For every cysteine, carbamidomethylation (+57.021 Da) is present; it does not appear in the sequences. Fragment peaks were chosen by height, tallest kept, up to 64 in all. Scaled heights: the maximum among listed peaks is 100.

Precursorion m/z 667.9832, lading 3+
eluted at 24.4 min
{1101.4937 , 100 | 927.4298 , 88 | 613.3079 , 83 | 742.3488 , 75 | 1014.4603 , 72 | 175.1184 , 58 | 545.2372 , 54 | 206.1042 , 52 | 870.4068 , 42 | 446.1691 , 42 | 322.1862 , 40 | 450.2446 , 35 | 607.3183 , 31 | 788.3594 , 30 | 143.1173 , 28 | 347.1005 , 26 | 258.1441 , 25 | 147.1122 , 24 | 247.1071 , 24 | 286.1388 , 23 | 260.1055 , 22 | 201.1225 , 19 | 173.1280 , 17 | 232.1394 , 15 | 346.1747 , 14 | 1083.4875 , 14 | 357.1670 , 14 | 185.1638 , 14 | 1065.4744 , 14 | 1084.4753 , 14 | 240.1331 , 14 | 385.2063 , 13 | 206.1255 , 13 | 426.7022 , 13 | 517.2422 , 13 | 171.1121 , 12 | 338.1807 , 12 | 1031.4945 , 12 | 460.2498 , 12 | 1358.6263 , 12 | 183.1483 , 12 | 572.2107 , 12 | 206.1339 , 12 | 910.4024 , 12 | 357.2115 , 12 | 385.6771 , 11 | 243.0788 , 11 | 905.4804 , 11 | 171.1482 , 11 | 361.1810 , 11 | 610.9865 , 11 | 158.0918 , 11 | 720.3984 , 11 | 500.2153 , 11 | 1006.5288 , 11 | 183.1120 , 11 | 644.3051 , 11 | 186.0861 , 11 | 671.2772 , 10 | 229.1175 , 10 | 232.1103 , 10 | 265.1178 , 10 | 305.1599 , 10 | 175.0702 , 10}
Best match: VCN[+0.9840]AVVSGLSSGQEYQFR
Confidence: 0.95
Mods: deamidation on N3 | Theoretical neutral mass: 2000.9262 Da | Protein match: Titin (Ttn, A2ASS6) | Position in protein: 26056-26073 | Taxon: Mus musculus | Order taken from the database: V1-C2, N3-A4, S7-G8
Peak assignments: 143.1173 -> internal AV-CO; 158.0918 -> y1-NH3; 171.1121 -> internal AV; 173.1280 -> internal LS-CO; 175.0702 -> internal SS; 175.1184 -> y1; 183.1120 -> internal LS-H2O; 186.0861 -> internal GQ; 201.1225 -> internal LS; 232.1103 -> a2; 240.1331 -> internal SGL-H2O; 258.1441 -> internal SGL; 260.1055 -> b2; 286.1388 -> internal N[+0.9840]AV; 305.1599 -> y2-NH3; 322.1862 -> y2; 347.1005 -> internal CN[+0.9840]A; 357.2115 -> internal AVVS; 385.2063 -> internal N[+0.9840]AVV; 426.7022 -> y6-H2O(2+); 446.1691 -> b4; 450.2446 -> y3; 517.2422 -> a5; 545.2372 -> b5; 613.3079 -> y4; 644.3051 -> b6; 742.3488 -> y5; 788.3594 -> b8; 870.4068 -> y6; 910.4024 -> y7-NH3; 927.4298 -> y7; 1014.4603 -> y8; 1083.4875 -> y9-H2O; 1084.4753 -> y9-NH3; 1101.4937 -> y9; 1358.6263 -> y12

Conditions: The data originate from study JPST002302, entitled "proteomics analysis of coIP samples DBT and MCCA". Species sampled: Mus musculus. Conditions of this sample: genotype: wild type; treatment: anti-MCCA antibody pull-down. The enzyme used for digestion was trypsin. MS instrument: Q Exactive | fragmentation: HCD.